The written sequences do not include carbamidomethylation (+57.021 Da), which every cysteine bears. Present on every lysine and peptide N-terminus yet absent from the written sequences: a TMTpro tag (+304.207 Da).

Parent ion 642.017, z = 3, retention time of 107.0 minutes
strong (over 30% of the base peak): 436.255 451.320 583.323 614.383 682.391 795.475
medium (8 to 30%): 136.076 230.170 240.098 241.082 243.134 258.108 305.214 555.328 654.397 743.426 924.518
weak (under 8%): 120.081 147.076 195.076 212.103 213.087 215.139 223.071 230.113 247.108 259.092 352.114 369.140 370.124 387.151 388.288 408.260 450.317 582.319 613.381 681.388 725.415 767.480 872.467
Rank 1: MFVLEQEEYK - high, 99%
Molecular formula: C76[13C]14H140N14[15N]4O25S
Calculated monoisotopic mass: 1923.0309 Da
Intensity explained: 88%
Bond coverage: 9 of 9
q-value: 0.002
Measured neutral mass: 1923.029 Da
Residues the ladder does not order: none
Fragment ions: imm(F) at 120.08 | imm(Y) at 136.08 | internal LE-CO at 215.14 | internal EQ-CO at 230.11 | internal EQ-H2O at 240.10 | internal EE-H2O at 241.08 | internal LE at 243.13 | internal EQ at 258.11 | internal EE at 259.09 | intact tag at 305.21 | internal EQE-H2O at 369.14 | internal EQE at 387.15 | a1 at 408.26 | b1 at 436.26 | y1 at 451.32 | a2 at 555.33 | b2 at 583.32 | y2 at 614.38 | a3 at 654.40 | b3 at 682.39 | y3-H2O at 725.42 | y3 at 743.43 | a4 at 767.48 | b4 at 795.48 | y4 at 872.47 | b5 at 924.52

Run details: The sample was taken from Homo sapiens. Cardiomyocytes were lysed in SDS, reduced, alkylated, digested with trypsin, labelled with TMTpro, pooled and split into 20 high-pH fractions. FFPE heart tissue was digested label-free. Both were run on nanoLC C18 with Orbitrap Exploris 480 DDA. Enzyme: trypsin. Mass spectrometer Orbitrap Exploris 480, fragmentation HCD.